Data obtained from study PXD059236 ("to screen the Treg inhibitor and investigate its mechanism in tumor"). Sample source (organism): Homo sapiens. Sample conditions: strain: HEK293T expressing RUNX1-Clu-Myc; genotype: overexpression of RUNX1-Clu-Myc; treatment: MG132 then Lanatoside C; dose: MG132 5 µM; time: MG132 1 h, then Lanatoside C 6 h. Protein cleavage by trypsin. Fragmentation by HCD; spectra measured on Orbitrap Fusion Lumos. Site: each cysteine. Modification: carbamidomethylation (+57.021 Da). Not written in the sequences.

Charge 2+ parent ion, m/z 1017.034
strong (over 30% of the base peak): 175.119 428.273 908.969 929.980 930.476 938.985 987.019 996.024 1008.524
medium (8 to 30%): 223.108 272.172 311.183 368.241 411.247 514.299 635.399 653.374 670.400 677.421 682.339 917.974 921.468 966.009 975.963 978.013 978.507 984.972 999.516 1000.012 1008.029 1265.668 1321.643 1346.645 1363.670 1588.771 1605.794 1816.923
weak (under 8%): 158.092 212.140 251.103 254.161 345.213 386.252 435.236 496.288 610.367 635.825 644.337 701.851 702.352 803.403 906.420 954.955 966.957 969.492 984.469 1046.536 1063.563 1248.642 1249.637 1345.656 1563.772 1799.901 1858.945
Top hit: GPRPIREAGEQGDIEPRR
Confidence: 90%
Calculated mass: 2032.0562 Da
Intensity explained: 53%
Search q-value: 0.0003
Protein match: Ras GTPase-activating protein-binding protein 1 (G3BP1, Q13283)
Measured neutral mass: 2032.053 Da
Interpreted peaks:
158.092: y1-NH3
175.119: y1
254.161: internal-PR
311.183: b3
411.247: y3-NH3
428.273: y3
496.288: internal-PIRE
653.374: y5-NH3
670.400: y5
677.421: b6
682.339: b13++
803.403: b15++
921.468: b17-NH3++
929.980: b17++
930.476: b17++ isotope
1008.029: p-H2O++
1008.524: p-NH3++
1046.536: b10-NH3
1063.563: b10
1248.642: b12
1249.637: b12 isotope
1345.656: b13-H2O
1346.645: b13-NH3
1363.670: b13
1588.771: b15-NH3
1605.794: b15
1858.945: b17